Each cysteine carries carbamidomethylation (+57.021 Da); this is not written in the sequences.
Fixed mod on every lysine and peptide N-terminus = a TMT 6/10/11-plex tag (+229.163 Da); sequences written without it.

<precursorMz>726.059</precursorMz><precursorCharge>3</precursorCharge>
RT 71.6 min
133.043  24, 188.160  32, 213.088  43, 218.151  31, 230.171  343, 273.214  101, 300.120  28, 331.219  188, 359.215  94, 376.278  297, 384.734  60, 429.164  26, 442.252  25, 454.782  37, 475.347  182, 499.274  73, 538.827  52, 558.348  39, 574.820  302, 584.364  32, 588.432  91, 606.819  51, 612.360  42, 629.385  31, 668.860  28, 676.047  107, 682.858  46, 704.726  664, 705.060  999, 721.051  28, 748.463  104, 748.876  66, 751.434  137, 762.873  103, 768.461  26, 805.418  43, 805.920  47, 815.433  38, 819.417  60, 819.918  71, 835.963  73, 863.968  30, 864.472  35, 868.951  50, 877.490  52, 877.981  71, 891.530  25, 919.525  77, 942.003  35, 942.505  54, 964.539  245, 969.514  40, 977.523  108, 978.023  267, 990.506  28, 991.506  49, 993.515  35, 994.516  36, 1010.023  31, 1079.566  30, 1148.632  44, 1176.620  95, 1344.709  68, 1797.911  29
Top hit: EM(ox)GIRPAPDSECLVK, 0.99
Mods: oxidation on M2
Formula: C87[13C]8H160N22[15N]2O29S2
Calculated monoisotopic mass: 2175.1434 Da
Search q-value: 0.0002
From protein: Formylmethanofuran dehydrogenase subunit E region (Dhaf_2992, B8FYU2)
Protein positions: 35-49
Species: Desulfitobacterium hafniense
Neutral mass: 2175.155 Da
What each peak is: {"immonium C(cam)": 133.043, "whole tag": 230.171, "int PDS": 300.120, "a1": 331.219, "b1": 359.215, "y1": 376.278, "int PDSE": 429.164, "b2-CH4SO": 442.252, "y2": 475.347, "b3-CH4SO": 499.274, "y3": 588.432, "b9^2": 606.819, "b4-CH4SO": 612.360, "precursor-CH4SO^3": 704.726, "precursor-CH4SO^3 iso1": 705.060, "y4": 748.463, "b5-CH4SO": 768.461, "b5-NH3": 815.433, "y13^2": 835.963, "y6": 964.539, "y7": 1079.566, "b9-CH4SO": 1148.632, "y8": 1176.620, "y10": 1344.709}

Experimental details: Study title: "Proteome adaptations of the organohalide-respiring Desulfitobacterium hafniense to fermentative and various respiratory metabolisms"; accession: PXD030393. Derived from Desulfitobacterium hafniense DCB-2. The sample: strain: DCB-2; material: cells; extract: OFF-Gel peptide fraction; fraction: 02. The sample was digested using trypsin. Setup: Orbitrap Fusion Lumos, HCD.